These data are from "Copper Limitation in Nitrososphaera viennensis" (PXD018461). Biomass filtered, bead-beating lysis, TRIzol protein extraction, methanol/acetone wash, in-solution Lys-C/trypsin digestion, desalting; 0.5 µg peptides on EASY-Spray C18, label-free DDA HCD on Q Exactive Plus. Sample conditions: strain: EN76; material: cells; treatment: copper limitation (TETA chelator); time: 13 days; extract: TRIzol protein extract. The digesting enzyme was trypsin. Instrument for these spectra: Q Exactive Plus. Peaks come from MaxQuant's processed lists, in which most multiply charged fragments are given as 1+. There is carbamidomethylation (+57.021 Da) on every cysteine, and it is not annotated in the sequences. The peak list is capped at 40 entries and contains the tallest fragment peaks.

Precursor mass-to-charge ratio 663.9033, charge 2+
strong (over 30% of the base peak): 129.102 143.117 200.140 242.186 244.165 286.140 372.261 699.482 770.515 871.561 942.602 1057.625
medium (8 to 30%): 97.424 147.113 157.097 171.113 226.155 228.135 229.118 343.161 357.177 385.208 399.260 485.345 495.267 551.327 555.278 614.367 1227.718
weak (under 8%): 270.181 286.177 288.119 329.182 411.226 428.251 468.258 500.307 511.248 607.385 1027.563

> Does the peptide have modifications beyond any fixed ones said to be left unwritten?
No modifications to list.

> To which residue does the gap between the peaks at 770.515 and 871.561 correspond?
Subtraction gives 101.046, which matches the residue mass of threonine (T) (101.048).

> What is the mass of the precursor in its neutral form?
M = (m/z − 1.00728) × 2 = 1325.792 Da.

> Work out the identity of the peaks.
1057.625 y10; 244.165 y2; 871.561 y8; 129.102 a2; 770.515 y7; 699.482 y6; 372.261 y3; 942.602 y9; 143.117 internal GI-28; 242.186 a3; 286.140 internal GID; 157.097 b2; 385.208 b4; 171.113 internal GI; 226.155 y2-18; 229.118 internal ID; 485.345 y4; 614.367 y12^2+; 147.113 y1; 357.177 internal GIDA; 399.260 internal ATIL; 286.177 internal ATI; 288.119 internal DAT; 270.181 b3

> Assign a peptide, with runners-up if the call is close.
#1 VGIDATATILKPK, 99%